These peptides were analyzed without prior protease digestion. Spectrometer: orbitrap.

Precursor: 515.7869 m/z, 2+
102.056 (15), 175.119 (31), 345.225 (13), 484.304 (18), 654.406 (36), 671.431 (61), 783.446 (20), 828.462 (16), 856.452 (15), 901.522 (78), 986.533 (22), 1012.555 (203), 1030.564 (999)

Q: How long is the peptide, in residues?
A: The peptide has 9 residues.

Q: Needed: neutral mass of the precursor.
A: 1029.559 Da, the result of (m/z minus 1.00728) times 2.

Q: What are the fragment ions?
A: [(175.119, "y1 +R"), (345.225, "y3 +GL"), (671.431, "y6 +GIR"), (901.522, "y8 +TE"), (856.452, "b8"), (484.304, "y4-NH3"), (654.406, "y6-NH3"), (783.446, "y7-NH3"), (102.056, "a1"), (828.462, "a8"), (1030.564, "parent")]

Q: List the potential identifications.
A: ETEGIRGLR
Reliability: confident, 99%

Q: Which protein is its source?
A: DNA replication licensing factor MCM6 (MCM6, Q14566), residues 277 to 285.